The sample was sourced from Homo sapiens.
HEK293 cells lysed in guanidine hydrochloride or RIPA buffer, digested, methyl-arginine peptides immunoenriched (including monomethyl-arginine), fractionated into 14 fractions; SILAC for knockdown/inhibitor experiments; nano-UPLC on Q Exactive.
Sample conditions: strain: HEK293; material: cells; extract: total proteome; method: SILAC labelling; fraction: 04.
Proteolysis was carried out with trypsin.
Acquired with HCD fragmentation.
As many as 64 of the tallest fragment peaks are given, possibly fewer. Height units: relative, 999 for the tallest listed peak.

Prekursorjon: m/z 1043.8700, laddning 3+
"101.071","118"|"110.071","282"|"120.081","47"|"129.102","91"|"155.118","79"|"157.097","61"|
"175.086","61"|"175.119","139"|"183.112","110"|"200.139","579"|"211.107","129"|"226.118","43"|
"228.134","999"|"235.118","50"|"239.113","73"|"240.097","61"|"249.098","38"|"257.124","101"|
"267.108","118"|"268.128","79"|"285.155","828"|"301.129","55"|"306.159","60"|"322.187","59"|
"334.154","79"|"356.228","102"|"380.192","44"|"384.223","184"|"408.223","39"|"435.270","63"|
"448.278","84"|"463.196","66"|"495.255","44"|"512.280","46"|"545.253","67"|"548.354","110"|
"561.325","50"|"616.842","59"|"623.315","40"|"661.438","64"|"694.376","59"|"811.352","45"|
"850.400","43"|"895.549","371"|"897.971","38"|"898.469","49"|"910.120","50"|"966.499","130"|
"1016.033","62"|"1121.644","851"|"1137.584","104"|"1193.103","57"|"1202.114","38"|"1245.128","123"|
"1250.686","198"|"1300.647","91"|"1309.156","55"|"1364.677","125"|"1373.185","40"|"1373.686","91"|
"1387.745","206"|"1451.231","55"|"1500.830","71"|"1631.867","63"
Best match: NLGVQQSQGWVHYMIHEPEPHILLFR picked at isotope +1
Estimated probability: 90%
Competing matches: none found
Mods: none; Chemical formula: C144H214N40O37S; Calculated monoisotopic mass: 3127.5814 Da; Intensity explained: 91%; Taxon: Homo sapiens; Residues whose order the peaks leave open: N1-L2, S7-Q8, G9-W10, P18-E19, P20-H21
Ion assignments:
175.119: y1
322.187: y2
435.270: y3
548.354: y4
661.438: y5
895.549: y7
448.278: y7++
1121.644: y9
561.325: y9++
1250.686: y10
1387.745: y11
694.376: y11++
1500.830: y12
1631.867: y13
897.971: y14++
966.499: y15++
1016.033: y16++
1137.584: y18++
1245.128: y20++
1309.156: y21++
1373.185: y22++
1451.231: y24++
228.134: b2
285.155: b3
384.223: b4
512.280: b5
616.842: y10-H2O++
1193.103: y19-NH3++
1300.647: y21-NH3++
1364.677: y22-NH3++
211.107: b2-NH3
268.128: b3-NH3
495.255: b5-NH3
623.315: b6-NH3
200.139: a2
356.228: a4
129.102: GV-CO internal
157.097: GV internal
235.118: PH internal
239.113: HE-CO internal
249.098: HE-H2O internal
257.124: QQ internal
267.108: HE internal
301.129: HY internal
380.192: IHE internal
545.253: HYMI internal
101.071: Q immonium
110.071: H immonium
120.081: F immonium
898.469: y14++ 13C
1373.686: y22++ 13C